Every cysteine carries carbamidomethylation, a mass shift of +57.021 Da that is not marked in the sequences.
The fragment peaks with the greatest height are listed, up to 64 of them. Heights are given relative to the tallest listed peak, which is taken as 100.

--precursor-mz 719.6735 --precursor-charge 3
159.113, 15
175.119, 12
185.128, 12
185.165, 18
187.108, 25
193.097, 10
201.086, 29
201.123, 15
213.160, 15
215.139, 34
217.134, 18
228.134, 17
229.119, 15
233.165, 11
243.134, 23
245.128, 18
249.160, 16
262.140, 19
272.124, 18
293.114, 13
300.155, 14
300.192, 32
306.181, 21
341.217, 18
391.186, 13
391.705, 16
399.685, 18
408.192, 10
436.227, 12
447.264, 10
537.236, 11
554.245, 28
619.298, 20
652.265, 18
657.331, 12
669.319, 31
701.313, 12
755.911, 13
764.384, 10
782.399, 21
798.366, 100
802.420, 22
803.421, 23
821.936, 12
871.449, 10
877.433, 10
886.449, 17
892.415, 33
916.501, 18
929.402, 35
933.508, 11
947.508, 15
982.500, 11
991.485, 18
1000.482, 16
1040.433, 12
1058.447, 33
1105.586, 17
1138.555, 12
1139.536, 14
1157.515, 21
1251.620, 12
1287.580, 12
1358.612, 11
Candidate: LEGAGSATIAEVEMPFYEDK, 99%
Molecular formula: C95H145N21O34S
Calculated mass: 2155.9984 Da
Precursor error: +0.1 ppm
Share of listed intensity explained: 39%
Backbone bonds with an ion: 11 of 19
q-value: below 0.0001
Protein match: Microtubule-associated protein 2 (Map2, P20357)
Observed mass: 2155.999 Da
Order not shown by the fragments: L1-E2, A4-A10, D19-K20
Explained peaks: 215.14 -> a2+, 243.13 -> b2+, 262.14 -> y2+, 300.16 -> b3+, 391.19 -> y3+, 399.69 -> y6++, 408.19 -> internal PFY, 537.24 -> internal PFYE, 554.25 -> y4+, 669.32 -> b8-H2O+, 701.31 -> y5+, 782.40 -> b9-H2O+, 798.37 -> y6+, 871.45 -> b10+, 929.40 -> y7+, 1000.48 -> b11+, 1040.43 -> y8-H2O+, 1058.45 -> y8+, 1157.52 -> y9+

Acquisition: Origin (species): Mus musculus. Peptides were generated by digestion with trypsin. Instrument used: Q Exactive. Fragmentation used: HCD.